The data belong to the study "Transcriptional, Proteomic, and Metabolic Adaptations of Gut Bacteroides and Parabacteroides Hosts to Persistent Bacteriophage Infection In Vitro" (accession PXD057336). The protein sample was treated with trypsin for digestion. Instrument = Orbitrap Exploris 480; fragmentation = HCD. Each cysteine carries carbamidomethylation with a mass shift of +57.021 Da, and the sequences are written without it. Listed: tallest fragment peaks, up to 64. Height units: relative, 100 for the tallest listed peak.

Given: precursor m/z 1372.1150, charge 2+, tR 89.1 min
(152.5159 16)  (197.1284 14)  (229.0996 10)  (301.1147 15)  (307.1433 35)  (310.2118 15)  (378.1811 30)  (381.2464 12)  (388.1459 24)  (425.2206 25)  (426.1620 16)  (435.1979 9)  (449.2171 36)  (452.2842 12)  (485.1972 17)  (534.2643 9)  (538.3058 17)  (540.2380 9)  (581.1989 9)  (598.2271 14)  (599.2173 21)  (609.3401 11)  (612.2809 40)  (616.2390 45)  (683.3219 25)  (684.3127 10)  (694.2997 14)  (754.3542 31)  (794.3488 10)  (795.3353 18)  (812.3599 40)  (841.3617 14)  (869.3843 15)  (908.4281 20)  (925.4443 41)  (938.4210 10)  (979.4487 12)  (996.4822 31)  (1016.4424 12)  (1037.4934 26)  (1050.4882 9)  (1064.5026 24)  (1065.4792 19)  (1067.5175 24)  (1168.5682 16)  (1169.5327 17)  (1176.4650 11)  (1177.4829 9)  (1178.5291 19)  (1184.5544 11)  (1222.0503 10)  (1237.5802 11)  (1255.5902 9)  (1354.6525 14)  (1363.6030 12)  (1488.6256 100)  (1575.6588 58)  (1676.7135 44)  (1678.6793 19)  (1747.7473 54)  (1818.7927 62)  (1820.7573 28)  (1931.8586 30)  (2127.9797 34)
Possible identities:
- NGESPMPVIAATSPTNCFDAAYAACK, probability 99%
Modified residues: only the fixed ones | Theoretical neutral mass: 2742.2088 Da | Error: +2.4 ppm | Backbone bonds with an ion: 18 of 25 | Measured neutral mass: 2742.215 Da | Order not shown by the fragments: N1-E3, P7-V8, P14-C17, C25-K26
Interpreted peaks:
(152.5159 16)(n/a)  (197.1284 14)(int PV)  (229.0996 10)(int PM)  (301.1147 15)(b3)  (307.1433 35)(y2)  (310.2118 15)(int PVI)  (378.1811 30)(y3)  (381.2464 12)(int PVIA)  (388.1459 24)(b4)  (425.2206 25)(int PMPV)  (426.1620 16)(n/a)  (435.1979 9)(n/a)  (449.2171 36)(y4)  (452.2842 12)(int PVIAA)  (485.1972 17)(b5)  (534.2643 9)(n/a)  (538.3058 17)(int PMPVI)  (540.2380 9)(n/a)  (581.1989 9)(n/a)  (598.2271 14)(b6-H2O)  (599.2173 21)(b6-NH3)  (609.3401 11)(int PMPVIA)  (612.2809 40)(y5)  (616.2390 45)(b6)  (683.3219 25)(y6)  (684.3127 10)(n/a)  (694.2997 14)(n/a)  (754.3542 31)(y7)  (794.3488 10)(b8-H2O)  (795.3353 18)(b8-NH3)  (812.3599 40)(b8)  (841.3617 14)(n/a)  (869.3843 15)(y8)  (908.4281 20)(b9-NH3)  (925.4443 41)(b9)  (938.4210 10)(n/a)  (979.4487 12)(b10-NH3)  (996.4822 31)(b10)  (1016.4424 12)(y9)  (1037.4934 26)(n/a)  (1050.4882 9)(b11-NH3)  (1064.5026 24)(y20 2+)  (1065.4792 19)(n/a)  (1067.5175 24)(b11)  (1168.5682 16)(b12)  (1169.5327 17)(y22-H2O 2+)  (1176.4650 11)(n/a)  (1177.4829 9)(n/a)  (1178.5291 19)(y22 2+)  (1184.5544 11)(n/a)  (1222.0503 10)(y23 2+)  (1237.5802 11)(b13-H2O)  (1255.5902 9)(b13)  (1354.6525 14)(n/a)  (1363.6030 12)(precursor-NH3 2+)  (1488.6256 100)(y13)  (1575.6588 58)(y14)  (1676.7135 44)(y15)  (1678.6793 19)(n/a)  (1747.7473 54)(y16)  (1818.7927 62)(y17)  (1820.7573 28)(n/a)  (1931.8586 30)(y18)  (2127.9797 34)(y20)